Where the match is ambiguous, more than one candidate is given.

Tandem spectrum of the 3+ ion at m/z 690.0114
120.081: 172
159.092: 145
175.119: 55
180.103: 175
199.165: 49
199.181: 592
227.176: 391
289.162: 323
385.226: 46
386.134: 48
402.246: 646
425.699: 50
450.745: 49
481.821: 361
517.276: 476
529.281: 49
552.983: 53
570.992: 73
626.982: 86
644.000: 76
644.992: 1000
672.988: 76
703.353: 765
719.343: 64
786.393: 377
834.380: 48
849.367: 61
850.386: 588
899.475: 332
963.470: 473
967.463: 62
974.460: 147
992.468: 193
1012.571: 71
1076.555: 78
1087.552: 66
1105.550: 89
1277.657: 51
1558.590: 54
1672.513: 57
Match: LLFSGASDNSIIM(ox)WDIGGR, probability 0.99
Mods: oxidation on M13 | Chemical formula: C91H142N24O29S | Error: +1.4 ppm | Share of listed intensity explained: 70% | Residues the ladder does not order: F3-S10
What each peak is:
703.35 y6
402.25 y4
199.18 a2
850.39 y7
517.28 y5
963.47 y8
227.18 b2
786.39 y7-CH4SO
899.48 y8-CH4SO
289.16 y3
992.47 b10
120.08 imm. F
974.46 b10-H2O
159.09 imm. W
1105.55 b11
1076.56 y9
1087.55 b11-H2O
175.12 y1
425.70 y7++

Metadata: The sample material stems from Homo sapiens. Digestion: trypsin. Precursors were fragmented using HCD.